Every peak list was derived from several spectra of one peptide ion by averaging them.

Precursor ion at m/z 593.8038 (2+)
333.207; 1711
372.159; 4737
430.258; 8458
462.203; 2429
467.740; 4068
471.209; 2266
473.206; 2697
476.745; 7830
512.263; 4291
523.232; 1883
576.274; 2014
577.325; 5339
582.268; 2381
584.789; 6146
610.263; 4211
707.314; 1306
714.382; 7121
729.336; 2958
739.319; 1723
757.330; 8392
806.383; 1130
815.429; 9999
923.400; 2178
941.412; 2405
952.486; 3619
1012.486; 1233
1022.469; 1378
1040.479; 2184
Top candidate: YAHTHFPSVK 0.99
PTMs: none
Elemental formula: C56H79N15O14
Monoisotopic mass: 1185.5931 Da
Explained intensity: 96%
Order not fixed by the main ion series: none
Assignments: 333.207 y3; 430.258 y4; 577.325 y5; 714.382 y6; 815.429 y7; 952.486 y8; 476.745 y8(2+); 512.263 y9(2+); 372.159 b3; 473.206 b4; 610.263 b5; 757.330 b6; 941.412 b8; 471.209 b8(2+); 1040.479 b9; 467.740 y8-18(2+); 739.319 b6-18; 923.400 b8-18; 462.203 b8-18(2+); 1022.469 b9-18; 582.268 a5; 729.336 a6; 1012.486 a9; 584.789 precursor-18(2+); 523.232 int. HTHF

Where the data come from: The sample is from Zea mays. The fragmentation method was CID.